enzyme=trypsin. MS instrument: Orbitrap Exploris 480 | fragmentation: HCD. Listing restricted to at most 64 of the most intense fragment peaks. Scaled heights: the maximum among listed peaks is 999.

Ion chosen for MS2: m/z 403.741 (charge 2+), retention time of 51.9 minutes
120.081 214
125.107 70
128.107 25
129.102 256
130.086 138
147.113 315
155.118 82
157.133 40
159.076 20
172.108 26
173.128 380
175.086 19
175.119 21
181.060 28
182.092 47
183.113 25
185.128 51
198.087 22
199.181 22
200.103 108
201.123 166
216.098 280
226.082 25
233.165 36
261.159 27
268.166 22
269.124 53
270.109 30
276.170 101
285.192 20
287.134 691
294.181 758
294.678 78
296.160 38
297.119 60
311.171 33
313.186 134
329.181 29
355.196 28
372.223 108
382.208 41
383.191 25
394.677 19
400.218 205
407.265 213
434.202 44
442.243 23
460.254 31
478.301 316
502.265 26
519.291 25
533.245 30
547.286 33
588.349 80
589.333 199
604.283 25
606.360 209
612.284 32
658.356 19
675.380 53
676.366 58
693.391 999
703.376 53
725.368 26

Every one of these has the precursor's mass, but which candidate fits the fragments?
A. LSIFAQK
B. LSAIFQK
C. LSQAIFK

The answer is C.

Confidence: 0.99
Marked peaks:
- 693.391: y6
- 294.181: y2
- 287.134: internal SQA
- 173.128: a2
- 478.301: y4
- 147.113: y1
- 216.098: internal SQ
- 129.102: y1-H2O
- 120.081: immonium F
- 407.265: y3
- 606.360: y5
- 400.218: b4
- 589.333: y5-NH3
- 201.123: b2
- 130.086: y1-NH3
- 313.186: internal QAI
- 200.103: internal QA
- 372.223: a4
- 276.170: y2-H2O
- 676.366: y6-NH3
- 675.380: y6-H2O
- 269.124: internal SQA-H2O
- 185.128: internal AI
- 382.208: b4-H2O
- 157.133: internal AI-CO
- 233.165: internal IF-CO
- 311.171: b3-H2O
- 460.254: internal QAIF
- 329.181: b3
- 261.159: internal IF
- 172.108: internal QA-CO
- 383.191: b4-NH3
- 183.113: b2-H2O
- 198.087: internal SQ-H2O